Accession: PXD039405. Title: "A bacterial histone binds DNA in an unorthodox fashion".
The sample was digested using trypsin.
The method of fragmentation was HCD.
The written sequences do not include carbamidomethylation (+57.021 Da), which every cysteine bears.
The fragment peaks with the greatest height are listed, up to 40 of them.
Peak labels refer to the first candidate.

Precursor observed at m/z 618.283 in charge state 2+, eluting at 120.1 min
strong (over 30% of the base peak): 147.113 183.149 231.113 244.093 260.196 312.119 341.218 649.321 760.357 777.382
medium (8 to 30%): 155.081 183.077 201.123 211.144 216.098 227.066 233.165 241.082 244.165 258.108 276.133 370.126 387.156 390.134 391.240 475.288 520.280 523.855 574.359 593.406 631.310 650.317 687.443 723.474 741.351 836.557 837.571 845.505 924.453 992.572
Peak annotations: 147.113 (y1 +K), 260.196 (y2 +L), 391.240 (y3 +M), 520.280 (y4 +E), 649.321 (y5 +E), 777.382 (y6 +Q), 924.453 (y7 +F), 183.077 (b2 +[Gln->pyro-Glu]-QA), 312.119 (b3 +E), 631.310 (y5-H2O), 760.357 (y6-NH3), 155.081 (a2), 390.134 (internal EEM)
Proposed peptides:
1) [Gln->pyro-Glu]-QAEFQEEMLK	high
Elemental formula: C54H82N12O19S | Calculated monoisotopic mass: 1234.5540 Da | Matched intensity: 39% | Bond coverage: 8 of 9 | Precursor neutral mass: 1234.551 Da | Stretches of unproven order: Q1-A2
Likely co-fragmented peptide: DQFGTLVSQLK/2 at m/z 618.34, with 244.093 (b2), 475.288 (y4), 574.359 (y5), 687.443 (y6), 845.505 (y8), 992.572 (y9)